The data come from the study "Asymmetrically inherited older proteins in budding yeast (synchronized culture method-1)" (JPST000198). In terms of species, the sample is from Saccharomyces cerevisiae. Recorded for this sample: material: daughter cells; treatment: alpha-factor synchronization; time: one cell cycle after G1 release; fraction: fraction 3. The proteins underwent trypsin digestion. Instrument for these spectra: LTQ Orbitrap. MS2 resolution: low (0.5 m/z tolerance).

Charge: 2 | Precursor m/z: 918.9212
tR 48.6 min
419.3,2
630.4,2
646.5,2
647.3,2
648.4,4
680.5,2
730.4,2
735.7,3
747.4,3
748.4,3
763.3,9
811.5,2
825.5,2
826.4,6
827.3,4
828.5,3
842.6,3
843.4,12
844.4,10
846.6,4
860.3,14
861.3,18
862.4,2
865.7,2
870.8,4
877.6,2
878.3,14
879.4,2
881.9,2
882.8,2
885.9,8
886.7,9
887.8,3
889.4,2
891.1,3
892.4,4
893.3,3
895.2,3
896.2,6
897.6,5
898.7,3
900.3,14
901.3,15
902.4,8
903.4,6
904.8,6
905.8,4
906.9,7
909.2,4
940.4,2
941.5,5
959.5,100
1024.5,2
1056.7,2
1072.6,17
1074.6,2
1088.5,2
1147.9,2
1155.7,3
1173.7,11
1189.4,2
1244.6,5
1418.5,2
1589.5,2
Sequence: YSNNNATLPVDNDGAGSK
ID confidence: fairly high
Molecular formula: C75H117N23O31
Error: -0.4 ppm
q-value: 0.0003
From protein: Conserved oligomeric Golgi complex subunit 6 (COG6, P53959)
Residues: 53-70
Measured neutral mass: 1835.828 Da
Assigned peaks:
  959.5 y10
  861.3 b8-NH3
  1072.6 y11
  878.3 b8
  860.3 b8-H2O
  1173.7 y12
  763.3 y8
  1244.6 y13
  941.5 y10-H2O
  648.4 y7
  1155.7 y12-H2O
  828.5 y17-H2O^2
  747.4 b7-H2O
  419.3 y5
  647.3 b6-NH3
  879.4 b8 iso1
  1074.6 b10